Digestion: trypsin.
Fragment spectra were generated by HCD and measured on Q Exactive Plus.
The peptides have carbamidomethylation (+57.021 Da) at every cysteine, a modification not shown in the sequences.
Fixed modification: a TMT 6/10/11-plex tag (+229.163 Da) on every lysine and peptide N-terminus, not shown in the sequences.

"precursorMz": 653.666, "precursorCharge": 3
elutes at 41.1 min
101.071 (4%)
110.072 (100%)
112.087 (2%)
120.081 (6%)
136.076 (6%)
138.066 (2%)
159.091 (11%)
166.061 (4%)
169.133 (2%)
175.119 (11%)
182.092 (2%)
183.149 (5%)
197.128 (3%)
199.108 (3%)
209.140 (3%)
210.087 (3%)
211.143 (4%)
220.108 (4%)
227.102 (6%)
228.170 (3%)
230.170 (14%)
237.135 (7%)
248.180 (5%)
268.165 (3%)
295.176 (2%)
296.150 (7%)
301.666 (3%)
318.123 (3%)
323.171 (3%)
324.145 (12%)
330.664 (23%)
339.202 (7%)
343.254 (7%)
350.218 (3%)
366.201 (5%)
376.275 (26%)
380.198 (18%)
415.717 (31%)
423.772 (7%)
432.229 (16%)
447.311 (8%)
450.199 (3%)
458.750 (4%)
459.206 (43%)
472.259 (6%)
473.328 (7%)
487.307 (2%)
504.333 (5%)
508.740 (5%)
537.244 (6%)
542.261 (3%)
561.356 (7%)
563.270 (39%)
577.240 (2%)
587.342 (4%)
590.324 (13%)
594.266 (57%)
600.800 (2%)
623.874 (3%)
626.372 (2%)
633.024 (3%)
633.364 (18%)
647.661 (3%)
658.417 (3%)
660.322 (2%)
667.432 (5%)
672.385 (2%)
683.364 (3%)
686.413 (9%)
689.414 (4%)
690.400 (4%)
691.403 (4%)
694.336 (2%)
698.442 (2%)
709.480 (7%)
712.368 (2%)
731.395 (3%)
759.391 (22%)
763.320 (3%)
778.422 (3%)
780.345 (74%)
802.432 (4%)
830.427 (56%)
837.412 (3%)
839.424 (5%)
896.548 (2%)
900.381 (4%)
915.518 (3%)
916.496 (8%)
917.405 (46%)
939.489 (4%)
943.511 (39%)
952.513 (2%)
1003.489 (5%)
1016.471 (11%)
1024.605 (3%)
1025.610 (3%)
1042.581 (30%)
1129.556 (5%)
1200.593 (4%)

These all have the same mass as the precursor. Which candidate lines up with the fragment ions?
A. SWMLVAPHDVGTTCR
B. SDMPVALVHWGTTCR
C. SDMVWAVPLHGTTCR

(B)

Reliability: secure
Annotated peaks: 110.072 immonium H; 780.345 y6; 594.266 y5; 830.427 b6; 917.405 y7; 459.206 y7^2+; 943.511 b7; 563.270 b3; 1042.581 b8; 759.391 b5; 432.229 b2; 230.170 intact tag; 590.324 b9^2+; 324.145 int HW; 175.119 y1; 1016.471 y8; 159.091 immonium W; 237.135 int VH; 296.150 int HW-CO; 537.244 y4; 1129.556 y9; 508.740 y8^2+; 1200.593 y10; 802.432 a6; 900.381 y7-NH3; 268.165 int PVA; 209.140 int VH-CO; 210.087 y3-NH3^2+; 683.364 b10^2+; 350.218 int LVH; 197.128 int PV; 731.395 a5; 763.320 y6-NH3; 450.199 y7-H2O^2+; 318.123 y2-NH3; 647.661 prec-H2O^3+; 915.518 a7; 660.322 b4; 169.133 int PV-CO; 112.087 immonium R-NH3; 600.800 y10^2+; 577.240 y5-NH3